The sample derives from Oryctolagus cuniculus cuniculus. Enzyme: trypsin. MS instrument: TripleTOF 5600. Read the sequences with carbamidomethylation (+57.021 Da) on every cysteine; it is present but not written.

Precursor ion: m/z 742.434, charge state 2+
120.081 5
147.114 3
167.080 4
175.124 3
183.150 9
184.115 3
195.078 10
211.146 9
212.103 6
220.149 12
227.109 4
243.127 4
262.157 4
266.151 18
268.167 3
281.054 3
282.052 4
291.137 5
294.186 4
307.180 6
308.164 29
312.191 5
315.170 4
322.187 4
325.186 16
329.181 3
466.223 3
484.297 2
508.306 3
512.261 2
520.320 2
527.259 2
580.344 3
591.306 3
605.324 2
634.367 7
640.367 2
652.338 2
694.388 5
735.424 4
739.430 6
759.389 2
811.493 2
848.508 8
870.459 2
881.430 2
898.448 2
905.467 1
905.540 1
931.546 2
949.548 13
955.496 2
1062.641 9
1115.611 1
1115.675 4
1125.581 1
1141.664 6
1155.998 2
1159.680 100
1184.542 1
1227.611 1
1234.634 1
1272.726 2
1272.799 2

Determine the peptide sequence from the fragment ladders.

Neutral precursor mass: 1482.853 Da, from m/z 742.434 at charge 2+.

y ladder from the C-terminus, baseline water + proton = 19.018:
y2 322.187: +303.169 = a gap that may be F + R (this step gives no order)
y4 520.320: +198.133 = a gap consistent with V + V
y5 634.367: +114.047 = N
y6 735.424: +101.057 = T
y7 848.508: +113.084 = L/I
y8 949.548: +101.040 = T
y9 1062.641: +113.093 = L/I
y10 1159.680: +97.039 = P
Between the last y ion and the whole peptide (MH+): 324.18 = an unread stretch

Take a proton (1.007) as the start and read the b series from the N-terminus:
b2 212.103: +211.096 = a gap that may be N + P (this step gives no order)
b3 325.186: +113.083 = L/I

What the steps support is [211.096 Da]LPLTLTN[198.133 Da][303.169 Da]; they leave the rest open. Any L could be I.

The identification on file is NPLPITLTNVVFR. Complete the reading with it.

Gap 211.096 -> NP (211.096)
Gap 198.133 -> VV (198.137)
Gap 303.169 -> FR (303.170)
Calculated mass 1482.856 Da; observed 1482.853 Da.

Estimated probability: 99%
Identified fragments: 322.187: y2; 520.320: y4; 634.367: y5; 735.424: y6; 848.508: y7; 949.548: y8; 1062.641: y9; 1159.680: y10; 580.344: y10++; 212.103: b2; 325.186: b3; 931.546: y8-H2O; 1141.664: y10-H2O; 195.078: b2-NH3; 307.180: b3-H2O; 308.164: b3-NH3; 183.150: internal PL-CO; 211.146: internal PL; 312.191: internal PIT; 329.181: internal LTN; 640.367: internal PITLTN; 120.081: immonium F